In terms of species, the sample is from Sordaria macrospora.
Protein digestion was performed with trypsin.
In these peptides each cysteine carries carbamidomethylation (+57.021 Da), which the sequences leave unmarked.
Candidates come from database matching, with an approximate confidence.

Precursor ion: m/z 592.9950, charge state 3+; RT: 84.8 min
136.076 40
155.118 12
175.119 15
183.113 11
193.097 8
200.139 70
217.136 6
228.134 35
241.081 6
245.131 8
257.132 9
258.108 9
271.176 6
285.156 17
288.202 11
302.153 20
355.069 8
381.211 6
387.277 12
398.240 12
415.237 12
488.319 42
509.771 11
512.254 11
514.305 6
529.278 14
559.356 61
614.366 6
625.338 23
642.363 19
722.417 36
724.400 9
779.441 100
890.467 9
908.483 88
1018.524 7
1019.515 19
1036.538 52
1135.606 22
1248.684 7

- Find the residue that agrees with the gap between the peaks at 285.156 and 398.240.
  The spacing comes out at 113.084. That corresponds to leucine or isoleucine (L/I), residue mass 113.084.

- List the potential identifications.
  * NIGLMLVQEGYATVIR	0.99

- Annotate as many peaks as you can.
  136.076: Imm-Y
175.119: y1
200.139: a2
217.136: int(LM-CO)
228.134: b2
245.131: int(LM)
258.108: int(QE)
271.176: y2-NH3
285.156: b3
288.202: y2
302.153: int(GLM)
381.211: b4-NH3
398.240: b4
415.237: int(IGLM)
488.319: y4
509.771: y9-H2O²⁺
512.254: b5-NH3
529.278: b5
559.356: y5
614.366: a6
625.338: b6-NH3
642.363: b6
722.417: y6
724.400: b7-NH3
779.441: y7
890.467: y8-H2O
908.483: y8
1018.524: y9-H2O
1019.515: y9-NH3
1036.538: y9
1135.606: y10
1248.684: y11